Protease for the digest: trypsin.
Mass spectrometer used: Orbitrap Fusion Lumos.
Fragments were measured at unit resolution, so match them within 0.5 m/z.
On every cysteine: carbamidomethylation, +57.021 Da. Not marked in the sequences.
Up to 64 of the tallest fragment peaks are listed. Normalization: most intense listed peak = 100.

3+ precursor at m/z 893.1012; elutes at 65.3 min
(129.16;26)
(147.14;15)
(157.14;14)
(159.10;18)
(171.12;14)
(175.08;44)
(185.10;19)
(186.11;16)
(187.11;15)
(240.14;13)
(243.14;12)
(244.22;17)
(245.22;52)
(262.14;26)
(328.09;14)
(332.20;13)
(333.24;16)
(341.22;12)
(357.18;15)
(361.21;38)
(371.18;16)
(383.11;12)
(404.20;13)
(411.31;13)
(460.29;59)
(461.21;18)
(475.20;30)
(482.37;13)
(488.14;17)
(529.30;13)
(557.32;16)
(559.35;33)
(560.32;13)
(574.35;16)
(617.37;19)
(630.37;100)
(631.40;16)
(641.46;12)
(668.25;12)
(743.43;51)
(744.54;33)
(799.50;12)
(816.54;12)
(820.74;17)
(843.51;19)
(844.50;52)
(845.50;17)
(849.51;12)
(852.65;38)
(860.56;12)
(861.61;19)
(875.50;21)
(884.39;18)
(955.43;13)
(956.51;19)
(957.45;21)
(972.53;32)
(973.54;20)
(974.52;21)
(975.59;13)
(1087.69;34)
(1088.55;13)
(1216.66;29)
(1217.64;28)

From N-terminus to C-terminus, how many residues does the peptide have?
It contains 26 residues.

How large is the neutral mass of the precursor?
2676.282 Da, where the mass equals 3 times (m/z − 1.00728).

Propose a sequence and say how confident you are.
AAGQM(+15.99)VNQGTPM(+15.99)SGVEDQTIAVVVSR, probability 0.99

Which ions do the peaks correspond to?
m/z 157.14: y1-H2O
m/z 175.08: y1
m/z 262.14: y2
m/z 328.09: b4
m/z 361.21: y3
m/z 460.29: y4
m/z 461.21: y4 isotope
m/z 475.20: b5
m/z 559.35: y5
m/z 560.32: y5 isotope
m/z 574.35: b6
m/z 630.37: y6
m/z 631.40: y6 isotope
m/z 743.43: y7
m/z 844.50: y8
m/z 845.50: y8 isotope
m/z 852.65: y16++
m/z 956.51: b10-H2O
m/z 972.53: y9
m/z 973.54: y9 isotope
m/z 974.52: b10
m/z 975.59: b10 isotope
m/z 1087.69: y10
m/z 1088.55: y10 isotope
m/z 1216.66: y11

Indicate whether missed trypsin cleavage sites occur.
Count: 0.

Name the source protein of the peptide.
Uncharacterized protein (SPN3US_0227, G5DEX0), residues 95 to 120.

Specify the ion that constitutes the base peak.
m/z 630.37 represents y6, namely the last 6 residues (AVVVSR), charge 1+.

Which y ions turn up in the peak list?
y1, y2, y3, y4, y5, y6, y7, y8, y9, y10, y11 and y16.